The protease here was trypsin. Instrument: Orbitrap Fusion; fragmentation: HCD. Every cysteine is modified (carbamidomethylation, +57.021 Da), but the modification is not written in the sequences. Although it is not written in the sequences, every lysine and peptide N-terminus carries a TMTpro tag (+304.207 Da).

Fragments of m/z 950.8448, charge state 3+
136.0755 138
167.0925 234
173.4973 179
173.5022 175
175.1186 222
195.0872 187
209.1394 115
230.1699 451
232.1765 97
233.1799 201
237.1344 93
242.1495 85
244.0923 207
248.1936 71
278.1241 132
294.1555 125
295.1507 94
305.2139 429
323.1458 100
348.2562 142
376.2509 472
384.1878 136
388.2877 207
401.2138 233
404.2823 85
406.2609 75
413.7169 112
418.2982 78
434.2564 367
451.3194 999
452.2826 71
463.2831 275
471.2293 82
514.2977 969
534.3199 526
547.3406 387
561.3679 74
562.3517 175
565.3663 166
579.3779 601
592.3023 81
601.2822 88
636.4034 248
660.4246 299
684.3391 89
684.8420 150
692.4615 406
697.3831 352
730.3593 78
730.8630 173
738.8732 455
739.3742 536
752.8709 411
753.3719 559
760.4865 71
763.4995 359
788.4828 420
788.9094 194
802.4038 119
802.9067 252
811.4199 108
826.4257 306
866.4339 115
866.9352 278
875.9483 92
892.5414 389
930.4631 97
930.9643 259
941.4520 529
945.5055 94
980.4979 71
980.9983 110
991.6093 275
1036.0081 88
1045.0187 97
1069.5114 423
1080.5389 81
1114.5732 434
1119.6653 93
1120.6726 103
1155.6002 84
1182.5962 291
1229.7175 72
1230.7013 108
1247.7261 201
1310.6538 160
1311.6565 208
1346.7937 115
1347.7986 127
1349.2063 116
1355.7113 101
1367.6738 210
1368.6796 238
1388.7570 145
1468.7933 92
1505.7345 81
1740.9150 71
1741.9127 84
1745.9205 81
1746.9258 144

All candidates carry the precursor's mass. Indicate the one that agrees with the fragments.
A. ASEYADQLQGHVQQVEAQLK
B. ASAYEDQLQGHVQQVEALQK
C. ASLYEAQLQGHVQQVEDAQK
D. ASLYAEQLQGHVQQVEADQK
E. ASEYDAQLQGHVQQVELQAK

The answer is ASAYEDQLQGHVQQVEALQK, option B.

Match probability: 0.99
Peak identities: 136.0755 = immonium Y; 294.1555 = internal GHV; 305.2139 = whole tag; 323.1458 = internal QGH; 348.2562 = a(1); 376.2509 = b(1); 451.3194 = y(1); 463.2831 = b(2); 534.3199 = b(3); 561.3679 = y(2)-H2O; 562.3517 = y(2)-NH3; 579.3779 = y(2); 692.4615 = y(3); 697.3831 = b(4); 752.8709 = b(11)++; 753.3719 = b(11)++ isotope; 763.4995 = y(4); 802.4038 = b(12)++; 826.4257 = b(5); 866.4339 = b(13)++; 892.5414 = y(5); 930.4631 = b(14)++; 941.4520 = b(6); 991.6093 = y(6); 1036.0081 = b(16)-NH3++; 1069.5114 = b(7); 1119.6653 = y(7); 1120.6726 = y(7) isotope; 1182.5962 = b(8); 1229.7175 = y(8)-H2O; 1230.7013 = y(8)-NH3; 1247.7261 = y(8); 1310.6538 = b(9); 1311.6565 = b(9) isotope; 1346.7937 = y(9); 1347.7986 = y(9) isotope; 1367.6738 = b(10); 1368.6796 = b(10) isotope